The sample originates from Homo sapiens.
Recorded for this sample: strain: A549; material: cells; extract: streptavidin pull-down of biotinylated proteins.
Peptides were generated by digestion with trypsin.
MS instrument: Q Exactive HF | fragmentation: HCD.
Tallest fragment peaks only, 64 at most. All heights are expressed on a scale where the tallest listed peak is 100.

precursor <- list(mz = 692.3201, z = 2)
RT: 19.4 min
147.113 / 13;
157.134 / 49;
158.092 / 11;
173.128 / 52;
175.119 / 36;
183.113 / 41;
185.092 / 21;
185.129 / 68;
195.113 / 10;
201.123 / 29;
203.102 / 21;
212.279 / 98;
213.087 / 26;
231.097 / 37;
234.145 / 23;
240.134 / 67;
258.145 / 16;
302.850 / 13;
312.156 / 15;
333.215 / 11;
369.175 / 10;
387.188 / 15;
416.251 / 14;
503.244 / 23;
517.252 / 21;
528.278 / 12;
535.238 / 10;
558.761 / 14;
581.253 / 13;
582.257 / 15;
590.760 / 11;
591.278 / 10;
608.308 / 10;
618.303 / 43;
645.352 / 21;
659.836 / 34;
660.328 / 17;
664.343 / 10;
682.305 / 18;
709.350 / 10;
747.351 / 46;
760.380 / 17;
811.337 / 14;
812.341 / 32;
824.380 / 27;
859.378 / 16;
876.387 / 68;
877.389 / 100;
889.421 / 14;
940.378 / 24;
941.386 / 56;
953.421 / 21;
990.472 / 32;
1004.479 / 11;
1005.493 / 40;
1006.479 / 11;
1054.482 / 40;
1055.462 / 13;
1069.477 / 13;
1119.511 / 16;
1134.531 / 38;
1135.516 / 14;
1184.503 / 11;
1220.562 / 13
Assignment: VTETEDTQM[Oxidation]VSK
Confidence: near certain, 99%
Backbone bonds with an ion: 9 of 11
Protein: Microtubule-associated tumor suppressor 1 (MTUS1, Q9ULD2)
Location: 371-382
Organism: Homo sapiens
Neutral mass: 1382.626 Da
What each peak is: 173.128 is a(2); 183.113 is b(2)-H2O; 1054.482 is y(9); 990.472 is y(9)-CH4SO; 201.123 is b(2); 824.380 is y(7); 234.145 is y(2); 645.352 is y(6)-CH4SO; 953.421 is y(8); 760.380 is y(7)-CH4SO; 1119.511 is y(10)-CH4SO; 312.156 is b(3)-H2O; 889.421 is y(8)-CH4SO; 416.251 is y(4)-CH4SO; 147.113 is y(1); 1220.562 is y(11)-CH4SO; 333.215 is y(3); 709.350 is y(6); 608.308 is y(5); 591.278 is y(5)-NH3